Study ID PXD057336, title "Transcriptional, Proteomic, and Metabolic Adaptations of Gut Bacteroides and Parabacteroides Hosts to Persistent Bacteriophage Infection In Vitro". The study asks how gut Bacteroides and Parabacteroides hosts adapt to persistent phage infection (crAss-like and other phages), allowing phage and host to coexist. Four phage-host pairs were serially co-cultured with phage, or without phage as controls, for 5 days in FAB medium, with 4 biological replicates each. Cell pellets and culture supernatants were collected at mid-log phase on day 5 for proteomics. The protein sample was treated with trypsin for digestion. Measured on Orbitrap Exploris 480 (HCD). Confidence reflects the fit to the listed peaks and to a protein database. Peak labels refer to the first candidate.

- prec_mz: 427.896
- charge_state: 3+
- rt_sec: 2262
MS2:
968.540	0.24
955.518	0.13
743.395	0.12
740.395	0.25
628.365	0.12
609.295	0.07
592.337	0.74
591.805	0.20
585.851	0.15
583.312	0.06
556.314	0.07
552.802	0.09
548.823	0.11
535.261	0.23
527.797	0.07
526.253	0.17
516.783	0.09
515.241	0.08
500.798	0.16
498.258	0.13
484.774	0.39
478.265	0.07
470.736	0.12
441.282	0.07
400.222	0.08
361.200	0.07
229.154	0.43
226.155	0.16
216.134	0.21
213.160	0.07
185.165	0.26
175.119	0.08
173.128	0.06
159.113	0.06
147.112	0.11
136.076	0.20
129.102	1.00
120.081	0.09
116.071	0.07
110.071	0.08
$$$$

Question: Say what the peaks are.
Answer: 175.119: y1 +R, 361.200: y2 +W, 498.258: y3 +H, 740.395: y5 +NK, 470.736: y7 2+ +AE, 535.261: y8 2+ +E, 591.805: y9 2+ +L, 213.160: b2 +VL, 526.253: y8-H2O 2+, 185.165: a2, 110.071: immonium H

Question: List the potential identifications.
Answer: VLEAENKHWR (confident)